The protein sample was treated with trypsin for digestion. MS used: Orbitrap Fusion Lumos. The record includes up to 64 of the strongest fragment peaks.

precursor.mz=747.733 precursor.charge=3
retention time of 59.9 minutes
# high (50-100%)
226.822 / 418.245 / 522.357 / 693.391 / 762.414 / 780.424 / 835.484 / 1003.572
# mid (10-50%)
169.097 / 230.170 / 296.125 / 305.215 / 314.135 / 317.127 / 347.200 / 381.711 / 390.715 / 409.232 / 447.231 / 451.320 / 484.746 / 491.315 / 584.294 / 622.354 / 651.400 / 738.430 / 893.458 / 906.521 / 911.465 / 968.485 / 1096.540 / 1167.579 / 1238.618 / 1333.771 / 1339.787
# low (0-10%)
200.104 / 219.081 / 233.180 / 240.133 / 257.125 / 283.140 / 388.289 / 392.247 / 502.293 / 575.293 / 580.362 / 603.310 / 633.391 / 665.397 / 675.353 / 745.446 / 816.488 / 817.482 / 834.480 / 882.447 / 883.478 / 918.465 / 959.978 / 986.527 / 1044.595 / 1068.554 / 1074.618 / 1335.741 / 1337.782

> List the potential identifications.
(+304.21)-SVMASMGQAAPAPSEAK(+304.21)
Chance of being right: 0.99

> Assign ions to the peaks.
169.097 internal-AP | 200.104 internal-QA | 219.081 internal-SM | 240.133 internal-AAP | 257.125 internal-GQA | 296.125 internal-PSE-H2O | 305.215 intact tag | 314.135 internal-PSE | 317.127 internal-MGQ | 392.247 b(1) | 418.245 y(5)++ | 451.320 y(1) | 491.315 b(2) | 502.293 y(7)++ | 522.357 y(2) | 584.294 y(15)+++ | 622.354 b(3) | 633.391 y(3)-H2O | 651.400 y(3) | 665.397 a(4) | 693.391 b(4) | 738.430 y(4) | 762.414 b(5)-H2O | 780.424 b(5) | 835.484 y(5) | 893.458 b(6)-H2O | 906.521 y(6) | 911.465 b(6) | 968.485 b(7) | 1003.572 y(7) | 1068.554 a(8) | 1074.618 y(8) | 1096.540 b(8) | 1167.579 b(9) | 1238.618 b(10)